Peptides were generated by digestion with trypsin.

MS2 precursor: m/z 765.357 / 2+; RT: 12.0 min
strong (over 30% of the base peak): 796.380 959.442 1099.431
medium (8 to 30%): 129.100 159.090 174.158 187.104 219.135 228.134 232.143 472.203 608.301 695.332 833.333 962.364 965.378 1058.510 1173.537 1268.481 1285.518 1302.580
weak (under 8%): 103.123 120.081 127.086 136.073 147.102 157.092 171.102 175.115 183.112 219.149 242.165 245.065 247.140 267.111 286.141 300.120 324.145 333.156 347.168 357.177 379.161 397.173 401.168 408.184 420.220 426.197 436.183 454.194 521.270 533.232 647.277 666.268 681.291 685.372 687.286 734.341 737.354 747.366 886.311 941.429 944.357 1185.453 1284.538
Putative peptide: AGVEDVYTSSTGSTR (confident, 99%)
Formula: C62H100N18O27; Bonds covered: 9 of 14; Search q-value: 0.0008; Order not fixed by the main ion series: A1-V3, G12-R15
Labelled peaks:
* 136.073 = Imm-Y
* 228.134 = b3
* 286.141 = GVE internal
* 357.177 = b4
* 401.168 = GVED internal
* 420.220 = y4
* 454.194 = b5-H2O
* 472.203 = b5
* 521.270 = y5
* 608.301 = y6
* 695.332 = y7
* 734.341 = b7
* 796.380 = y8
* 941.429 = y9-H2O
* 959.442 = y9
* 1058.510 = y10
* 1173.537 = y11
* 1302.580 = y12